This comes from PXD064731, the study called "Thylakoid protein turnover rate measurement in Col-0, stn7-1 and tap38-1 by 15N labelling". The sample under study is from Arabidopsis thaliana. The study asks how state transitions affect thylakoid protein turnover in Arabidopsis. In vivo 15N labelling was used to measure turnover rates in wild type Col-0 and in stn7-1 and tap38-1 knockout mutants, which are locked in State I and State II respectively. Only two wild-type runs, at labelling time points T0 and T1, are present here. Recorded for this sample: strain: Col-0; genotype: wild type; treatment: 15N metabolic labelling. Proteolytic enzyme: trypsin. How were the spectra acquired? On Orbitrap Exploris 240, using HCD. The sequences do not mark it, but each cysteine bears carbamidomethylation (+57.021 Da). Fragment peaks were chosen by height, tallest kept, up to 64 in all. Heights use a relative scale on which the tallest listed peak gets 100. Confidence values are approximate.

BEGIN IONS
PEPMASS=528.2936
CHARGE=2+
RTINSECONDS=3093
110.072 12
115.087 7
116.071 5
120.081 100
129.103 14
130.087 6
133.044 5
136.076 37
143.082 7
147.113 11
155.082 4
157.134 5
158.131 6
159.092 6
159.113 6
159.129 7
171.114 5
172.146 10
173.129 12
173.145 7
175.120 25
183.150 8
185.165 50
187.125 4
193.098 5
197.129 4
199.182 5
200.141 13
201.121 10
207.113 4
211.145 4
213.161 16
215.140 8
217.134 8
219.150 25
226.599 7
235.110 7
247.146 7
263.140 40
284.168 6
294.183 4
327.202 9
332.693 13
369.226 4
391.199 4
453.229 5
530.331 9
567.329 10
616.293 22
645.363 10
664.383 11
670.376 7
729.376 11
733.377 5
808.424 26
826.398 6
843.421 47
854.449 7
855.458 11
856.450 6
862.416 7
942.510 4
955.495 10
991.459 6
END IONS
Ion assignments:
* 175.120 = y1
* 453.229 = y3
* 616.293 = y4
* 729.376 = y5
* 843.421 = y6
* 213.161 = b2
* 327.202 = b3
* 826.398 = y6-NH3
* 185.165 = a2
* 391.199 = internal NIY
* 120.081 = immonium F
* 136.076 = immonium Y
Proposed sequence: LVNIYMFR - 98%
Mods: none
Molecular formula: C50H78N12O11S
Calculated mass: 1054.5634 Da
Mass error: +8.8 ppm
Bond coverage: 5 of 7
Residues whose order the peaks leave open: L1-V2, M6-F7